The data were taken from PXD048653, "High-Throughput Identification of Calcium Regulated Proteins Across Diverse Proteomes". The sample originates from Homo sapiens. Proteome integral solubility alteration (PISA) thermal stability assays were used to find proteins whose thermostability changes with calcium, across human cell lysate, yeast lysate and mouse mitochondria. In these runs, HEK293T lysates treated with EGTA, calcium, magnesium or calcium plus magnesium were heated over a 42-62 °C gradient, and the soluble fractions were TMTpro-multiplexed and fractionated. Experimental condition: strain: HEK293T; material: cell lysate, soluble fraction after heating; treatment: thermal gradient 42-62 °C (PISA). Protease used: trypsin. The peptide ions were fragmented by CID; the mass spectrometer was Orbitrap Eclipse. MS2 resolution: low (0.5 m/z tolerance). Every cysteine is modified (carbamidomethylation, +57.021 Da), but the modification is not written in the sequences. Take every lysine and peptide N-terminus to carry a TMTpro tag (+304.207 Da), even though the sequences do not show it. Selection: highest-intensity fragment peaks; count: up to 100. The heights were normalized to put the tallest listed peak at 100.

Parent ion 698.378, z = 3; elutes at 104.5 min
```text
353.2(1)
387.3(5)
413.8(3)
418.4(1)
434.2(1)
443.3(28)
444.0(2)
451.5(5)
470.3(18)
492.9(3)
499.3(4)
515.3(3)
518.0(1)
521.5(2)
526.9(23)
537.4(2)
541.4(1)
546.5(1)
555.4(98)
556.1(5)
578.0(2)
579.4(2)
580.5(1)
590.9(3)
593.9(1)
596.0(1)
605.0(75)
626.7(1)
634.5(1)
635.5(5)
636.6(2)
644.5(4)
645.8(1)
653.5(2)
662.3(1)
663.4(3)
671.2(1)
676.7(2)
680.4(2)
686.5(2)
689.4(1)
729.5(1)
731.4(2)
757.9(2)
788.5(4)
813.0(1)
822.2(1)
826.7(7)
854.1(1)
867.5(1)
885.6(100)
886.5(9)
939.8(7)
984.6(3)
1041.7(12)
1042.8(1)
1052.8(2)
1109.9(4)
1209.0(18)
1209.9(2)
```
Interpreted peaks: y3 (387.3), y8(2+) (443.3), b6(2+) (470.3), y9(2+) (492.9), y4 (515.3), b7(2+) (526.9), b8(2+) (555.4), b9(2+) (605.0), y5 (644.5), b4 (663.4), y6 (731.4), y7 (788.5), b5 (826.7), y8 (885.6), y8 13C (886.5), b6 (939.8), y9 (984.6), y10 (1041.7), y10 13C (1042.8), b7 (1052.8), b8 (1109.9), b9 (1209.0), b9 13C (1209.9)
Interpretation: LSSAYLLGVPGSEQPDR
Estimated confidence: 99%
Mods: only the fixed ones; Molecular formula: C86[13C]7H150N22[15N]2O30; Matched intensity: 86%; Backbone bonds with an ion: 11 of 16; Protein match: Arf-GAP with Rho-GAP domain, ANK repeat and PH domain-containing protein 1 (ARAP1, Q96P48); Organism: Homo sapiens